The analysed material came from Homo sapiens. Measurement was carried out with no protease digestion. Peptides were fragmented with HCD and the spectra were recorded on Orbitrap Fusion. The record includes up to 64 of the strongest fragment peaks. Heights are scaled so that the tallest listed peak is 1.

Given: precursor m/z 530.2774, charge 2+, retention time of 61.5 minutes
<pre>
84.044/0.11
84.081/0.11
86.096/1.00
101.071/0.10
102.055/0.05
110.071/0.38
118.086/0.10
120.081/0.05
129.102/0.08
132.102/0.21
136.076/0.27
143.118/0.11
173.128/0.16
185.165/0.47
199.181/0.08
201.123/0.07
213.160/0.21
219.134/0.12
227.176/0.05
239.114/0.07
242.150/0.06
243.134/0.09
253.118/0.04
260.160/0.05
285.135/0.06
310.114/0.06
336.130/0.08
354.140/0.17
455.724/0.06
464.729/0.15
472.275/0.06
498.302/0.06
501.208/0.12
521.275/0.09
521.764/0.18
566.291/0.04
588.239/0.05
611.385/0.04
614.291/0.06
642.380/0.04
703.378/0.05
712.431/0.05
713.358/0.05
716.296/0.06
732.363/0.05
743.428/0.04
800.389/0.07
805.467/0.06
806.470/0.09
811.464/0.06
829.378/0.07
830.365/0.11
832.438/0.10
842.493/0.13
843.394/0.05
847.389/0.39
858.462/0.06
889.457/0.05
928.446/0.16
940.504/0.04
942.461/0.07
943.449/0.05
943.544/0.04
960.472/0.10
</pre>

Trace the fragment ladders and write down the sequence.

The precursor m/z of 530.2774 at charge 2+ translates to a neutral mass of 1058.540 Da.

y series | from C-terminus | start H2O + H+ (19.018):
y1 132.102: +113.084 = L/I
y2 260.160: +128.058 = Q
y? 732.363: +472.203 = an unassigned stretch
y? 847.389: +115.026 = D
y? 960.472: +113.083 = L/I
Step from the final y ion to the whole peptide (MH+): 99.08 = V

Beginning at a proton (1.007), read the b ions from the N-terminus:
b2 213.160: +212.153 = a mass that would fit L/I + V
b? 566.291: +353.131 = an unassigned stretch
b? 713.358: +147.067 = F
b? 800.389: +87.031 = S
b? 928.446: +128.057 = Q
Whole peptide (MH+, less water) minus the last b ion: 113.09 = L/I

Across the two ladders, b 566.291 to the complement of y 732.363: 238.10 = a mass that would fit H + T

Combined: VLD<gap 238.10>FSQL. These steps give only the mass of each gap. Each L may be isoleucine.

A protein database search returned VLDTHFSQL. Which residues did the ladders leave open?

Gap 238.10 -> TH (238.107)
Peptide mass: 1058.540 Da (calculated).

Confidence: 0.99
Annotated peaks: L/I immonium (86.096), a2 (185.165), y7 (847.389), H immonium (110.071), b2 (213.160), y1 (132.102), precursor-NH3++ (521.764), internal-DTH (354.140), b8 (928.446), b8++ (464.729), internal-DTHF (501.208), Q-NH3 immonium (84.044), y7-NH3 (830.365), y8 (960.472), Q immonium (101.071), y2-NH3 (243.134), precursor-H2O++ (521.275), internal-DTH-H2O (336.130), internal-TH (239.114), b7 (800.389), y8-H2O (942.461), y7-H2O (829.378), b8-H2O++ (455.724), internal-HF (285.135), y2-H2O (242.150), y5-NH3 (614.291), y8-NH3 (943.449), y2 (260.160), b6 (713.358), y6 (732.363), F immonium (120.081), b5 (566.291)